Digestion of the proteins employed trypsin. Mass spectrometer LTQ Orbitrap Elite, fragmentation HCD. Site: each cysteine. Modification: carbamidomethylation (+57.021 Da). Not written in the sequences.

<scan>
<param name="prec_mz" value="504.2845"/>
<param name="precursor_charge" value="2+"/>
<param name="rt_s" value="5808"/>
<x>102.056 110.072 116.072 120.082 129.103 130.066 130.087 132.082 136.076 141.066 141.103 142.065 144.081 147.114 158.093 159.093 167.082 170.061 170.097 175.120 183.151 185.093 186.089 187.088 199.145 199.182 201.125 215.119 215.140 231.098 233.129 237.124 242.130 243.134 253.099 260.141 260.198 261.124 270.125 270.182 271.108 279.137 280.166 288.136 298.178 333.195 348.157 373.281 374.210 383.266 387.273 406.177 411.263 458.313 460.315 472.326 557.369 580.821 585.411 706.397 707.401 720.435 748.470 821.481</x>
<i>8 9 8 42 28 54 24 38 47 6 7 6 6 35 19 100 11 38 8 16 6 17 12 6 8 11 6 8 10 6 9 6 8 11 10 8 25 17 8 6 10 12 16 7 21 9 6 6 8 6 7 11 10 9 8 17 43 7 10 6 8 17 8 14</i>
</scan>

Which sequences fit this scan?
WTYPSILK 99%

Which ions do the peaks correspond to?
129.103 → y1-H2O
130.087 → y1-NH3
136.076 → Y immonium
147.114 → y1
159.093 → W immonium
260.141 → a2
260.198 → y2
270.125 → b2-H2O
270.182 → y5-H2O^2+
280.166 → internal PSI-H2O
288.136 → b2
298.178 → internal PSI
348.157 → internal YPS
373.281 → y3
411.263 → internal PSIL
460.315 → y4
557.369 → y5
720.435 → y6
821.481 → y7

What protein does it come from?
Mitochondrial thiamine pyrophosphate carrier 1 (CAALFM_CR05480WA, A0A1D8PT04), residues 234 to 241.

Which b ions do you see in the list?
b2.

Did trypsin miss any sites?
Count: 0.